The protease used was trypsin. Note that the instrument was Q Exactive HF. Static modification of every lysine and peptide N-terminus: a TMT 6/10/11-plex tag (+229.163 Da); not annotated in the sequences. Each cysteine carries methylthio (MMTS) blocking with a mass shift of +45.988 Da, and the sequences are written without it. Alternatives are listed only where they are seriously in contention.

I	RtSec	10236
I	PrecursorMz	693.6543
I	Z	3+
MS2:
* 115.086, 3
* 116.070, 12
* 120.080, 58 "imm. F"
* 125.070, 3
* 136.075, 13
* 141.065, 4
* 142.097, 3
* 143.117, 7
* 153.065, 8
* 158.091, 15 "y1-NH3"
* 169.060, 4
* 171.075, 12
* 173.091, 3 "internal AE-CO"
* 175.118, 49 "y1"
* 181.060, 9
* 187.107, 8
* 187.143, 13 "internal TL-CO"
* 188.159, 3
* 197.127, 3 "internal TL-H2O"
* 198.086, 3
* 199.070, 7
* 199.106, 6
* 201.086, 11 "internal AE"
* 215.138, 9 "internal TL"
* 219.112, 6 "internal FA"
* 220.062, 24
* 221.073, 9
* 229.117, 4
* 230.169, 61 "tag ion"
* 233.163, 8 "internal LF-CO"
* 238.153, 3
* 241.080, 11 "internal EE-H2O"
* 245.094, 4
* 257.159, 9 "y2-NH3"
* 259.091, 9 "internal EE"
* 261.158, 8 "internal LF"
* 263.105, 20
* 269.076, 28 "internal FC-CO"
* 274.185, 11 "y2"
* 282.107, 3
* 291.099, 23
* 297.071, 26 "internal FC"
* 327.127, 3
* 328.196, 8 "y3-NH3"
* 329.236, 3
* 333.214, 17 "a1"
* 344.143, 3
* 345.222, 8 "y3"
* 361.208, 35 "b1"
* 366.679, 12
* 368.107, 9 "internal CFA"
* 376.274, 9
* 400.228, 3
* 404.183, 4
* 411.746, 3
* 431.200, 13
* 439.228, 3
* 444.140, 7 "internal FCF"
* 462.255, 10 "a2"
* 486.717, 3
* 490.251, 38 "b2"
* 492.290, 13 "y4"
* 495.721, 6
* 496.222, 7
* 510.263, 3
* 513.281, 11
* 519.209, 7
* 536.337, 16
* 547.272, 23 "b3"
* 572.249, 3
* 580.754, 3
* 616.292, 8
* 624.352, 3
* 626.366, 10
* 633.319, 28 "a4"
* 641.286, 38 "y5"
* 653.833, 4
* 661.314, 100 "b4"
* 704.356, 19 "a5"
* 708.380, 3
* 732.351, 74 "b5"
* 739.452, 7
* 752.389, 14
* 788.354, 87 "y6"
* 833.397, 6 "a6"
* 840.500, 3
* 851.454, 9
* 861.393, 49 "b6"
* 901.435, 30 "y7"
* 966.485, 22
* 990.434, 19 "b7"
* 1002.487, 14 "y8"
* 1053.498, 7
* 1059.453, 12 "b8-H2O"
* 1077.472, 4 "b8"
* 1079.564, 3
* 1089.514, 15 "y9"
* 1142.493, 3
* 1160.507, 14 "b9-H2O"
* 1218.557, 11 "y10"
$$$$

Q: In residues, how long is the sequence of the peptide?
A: Its length is 16 residues.

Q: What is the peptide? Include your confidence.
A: MEGNAEESTLFCFAVR
Chance of being right: 99%